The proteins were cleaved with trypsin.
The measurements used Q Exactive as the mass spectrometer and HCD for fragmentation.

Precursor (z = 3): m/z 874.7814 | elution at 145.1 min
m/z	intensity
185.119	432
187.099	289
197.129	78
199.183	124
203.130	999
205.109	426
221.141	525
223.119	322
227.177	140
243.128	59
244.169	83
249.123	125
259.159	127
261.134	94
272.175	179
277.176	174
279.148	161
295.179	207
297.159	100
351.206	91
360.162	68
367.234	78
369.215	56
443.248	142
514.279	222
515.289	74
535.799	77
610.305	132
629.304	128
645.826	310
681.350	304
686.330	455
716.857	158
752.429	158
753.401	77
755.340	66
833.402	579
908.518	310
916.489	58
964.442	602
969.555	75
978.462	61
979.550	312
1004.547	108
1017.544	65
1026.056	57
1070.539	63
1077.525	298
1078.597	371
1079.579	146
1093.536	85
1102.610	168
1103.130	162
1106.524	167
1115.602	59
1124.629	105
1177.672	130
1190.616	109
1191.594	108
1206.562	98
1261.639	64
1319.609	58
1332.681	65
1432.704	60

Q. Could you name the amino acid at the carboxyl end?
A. Arginine [R].

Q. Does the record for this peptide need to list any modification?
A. No modifications to list.

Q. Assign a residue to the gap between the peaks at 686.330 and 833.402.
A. The interval measures 147.072 and matches phenylalanine (F), residue mass 147.068.

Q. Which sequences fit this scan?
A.
1. LIESTSTMDGAIAAALLMFGDAGGGPR | 0.99

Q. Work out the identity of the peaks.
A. a2 (199.18), b2 (227.18), y6-NH3++ (249.12), y2 (272.18), b4 (443.25), y6 (514.28), y7 (629.30), y8 (686.33), y9 (833.40), y10 (964.44), b9 (978.46), y11 (1077.53), b11 (1106.52), y12 (1190.62), y13 (1261.64), y14 (1332.68), b15 (1432.70)

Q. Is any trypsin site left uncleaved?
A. None were missed.

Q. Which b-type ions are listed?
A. b2, b4, b9, b11 and b15.

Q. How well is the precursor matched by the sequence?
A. We calculate m/z 874.7683, so the error is +15.0 ppm.

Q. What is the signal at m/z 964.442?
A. The peak at m/z 964.442 is the ion y10, which here means the last 10 residues (MFGDAGGGPR), charge 1+.